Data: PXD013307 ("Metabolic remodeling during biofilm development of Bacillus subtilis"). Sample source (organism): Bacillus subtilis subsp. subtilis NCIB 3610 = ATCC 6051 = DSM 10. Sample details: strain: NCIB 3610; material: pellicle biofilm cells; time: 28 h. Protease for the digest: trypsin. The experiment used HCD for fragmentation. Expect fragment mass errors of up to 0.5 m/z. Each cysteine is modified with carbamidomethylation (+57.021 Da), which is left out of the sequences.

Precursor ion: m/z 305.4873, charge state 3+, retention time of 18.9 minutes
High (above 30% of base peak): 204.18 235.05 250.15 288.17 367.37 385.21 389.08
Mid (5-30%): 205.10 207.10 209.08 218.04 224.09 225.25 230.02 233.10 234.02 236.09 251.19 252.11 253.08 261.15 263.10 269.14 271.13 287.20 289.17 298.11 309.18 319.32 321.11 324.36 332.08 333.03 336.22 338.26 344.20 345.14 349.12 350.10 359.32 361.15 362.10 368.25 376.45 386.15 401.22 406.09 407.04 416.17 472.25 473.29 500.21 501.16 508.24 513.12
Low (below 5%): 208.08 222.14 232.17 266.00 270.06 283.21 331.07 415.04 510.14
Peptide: YNHDPLR - 95%
Mods: none | Intensity explained: 27% | Bonds covered: 4 of 6 | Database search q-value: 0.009 | Neutral mass: 913.440 Da | Residues whose order the peaks leave open: Y1-N2, L6-R7
Explained peaks:
y2 +LR 288.17
y3 +P 385.21
y4 +D 500.21
y5++ +H 319.32
b3 +YNH 415.04
a2 250.15
y3 iso1 386.15
y4 iso1 501.16